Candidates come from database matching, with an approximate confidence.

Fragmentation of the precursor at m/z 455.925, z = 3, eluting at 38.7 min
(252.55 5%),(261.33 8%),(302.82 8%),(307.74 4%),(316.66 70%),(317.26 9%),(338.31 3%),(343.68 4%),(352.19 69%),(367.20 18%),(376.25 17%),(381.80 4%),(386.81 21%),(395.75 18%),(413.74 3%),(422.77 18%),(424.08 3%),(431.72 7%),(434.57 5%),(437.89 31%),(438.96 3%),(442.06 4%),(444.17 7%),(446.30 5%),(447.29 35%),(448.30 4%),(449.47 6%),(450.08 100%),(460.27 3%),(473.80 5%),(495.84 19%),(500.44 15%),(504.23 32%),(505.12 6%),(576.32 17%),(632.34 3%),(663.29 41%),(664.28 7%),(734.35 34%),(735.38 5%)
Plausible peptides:
1. (+229.16)-HHQASEAK(+229.16) | 99%
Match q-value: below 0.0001
Protein's organism: Rattus norvegicus
Neutral mass: 1364.753 Da
Order not shown by the fragments: none
Fragment assignments:
- 316.66: b3^2
- 352.19: b4^2
- 367.20: b1
- 376.25: y1
- 386.81: b5-18^2
- 395.75: b5^2
- 422.77: y6-18^2
- 431.72: y6^2
- 447.29: y2
- 448.30: y2 M+1
- 450.08: precursor-18^3
- 460.27: b6^2
- 495.84: b7^2
- 500.44: y7^2
- 504.23: b2
- 505.12: b2 M+1
- 576.32: y3
- 632.34: b3
- 663.29: y4
- 664.28: y4 M+1
- 734.35: y5
- 735.38: y5 M+1

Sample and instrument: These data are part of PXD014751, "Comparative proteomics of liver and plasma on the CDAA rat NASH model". Organism(s): Rattus norvegicus. Experimental condition: strain: Han Wistar (RjHan:WI); time: 12 weeks on diet; diet: CDAA and CSAA animals mixed in one TMT plex. Cleaved with trypsin. The instrument in this experiment was Orbitrap Fusion Lumos; ions were fragmented by CID. The fragment scans are low resolution (about ±0.5 m/z).